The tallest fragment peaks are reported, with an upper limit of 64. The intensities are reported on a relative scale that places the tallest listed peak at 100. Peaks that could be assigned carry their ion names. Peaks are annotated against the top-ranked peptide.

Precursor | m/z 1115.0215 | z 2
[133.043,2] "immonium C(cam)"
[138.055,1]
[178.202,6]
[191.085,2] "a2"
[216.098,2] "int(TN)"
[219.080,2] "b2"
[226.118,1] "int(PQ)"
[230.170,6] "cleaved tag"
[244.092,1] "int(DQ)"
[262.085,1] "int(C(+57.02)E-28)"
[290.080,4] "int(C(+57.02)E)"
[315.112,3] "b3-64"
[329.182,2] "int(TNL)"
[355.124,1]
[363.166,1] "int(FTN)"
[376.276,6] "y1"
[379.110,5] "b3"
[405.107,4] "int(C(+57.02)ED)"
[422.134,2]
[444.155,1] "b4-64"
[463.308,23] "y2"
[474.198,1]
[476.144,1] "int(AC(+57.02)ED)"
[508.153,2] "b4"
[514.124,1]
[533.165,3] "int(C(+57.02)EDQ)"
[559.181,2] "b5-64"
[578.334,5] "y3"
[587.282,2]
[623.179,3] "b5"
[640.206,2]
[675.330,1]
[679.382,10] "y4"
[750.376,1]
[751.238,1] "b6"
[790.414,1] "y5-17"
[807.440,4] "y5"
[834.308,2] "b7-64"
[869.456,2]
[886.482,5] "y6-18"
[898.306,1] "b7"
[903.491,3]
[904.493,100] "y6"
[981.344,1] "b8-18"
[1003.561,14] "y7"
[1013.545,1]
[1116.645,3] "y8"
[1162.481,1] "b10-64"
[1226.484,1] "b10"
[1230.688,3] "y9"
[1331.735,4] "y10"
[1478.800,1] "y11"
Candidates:
- M(+15.99)AC(+57.02)EDQFTNLVPQTDSK(+229.16) (confidence 99%)
Elemental formula: C90[13C]4H150N23[15N]O34S2
Precursor error: -0.3 ppm
Bonds covered: 15 of 16
From protein: Aldehyde oxidase 3 (Aox3, G3X982)

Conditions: The origin of the sample is Mus musculus. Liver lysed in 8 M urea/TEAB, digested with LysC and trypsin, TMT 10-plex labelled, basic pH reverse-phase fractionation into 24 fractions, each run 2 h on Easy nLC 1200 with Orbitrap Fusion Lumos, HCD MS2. Sample details: run type: fraction series; material: liver; genotype: Hlcs floxed; time: 24 h fasted; tmt mix: eGFP-injected control and iCre-injected Hlcs liver knockout; fraction: 23. The protein sample was treated with trypsin for digestion. The instrument was Orbitrap Fusion Lumos, and the fragmentation method was HCD.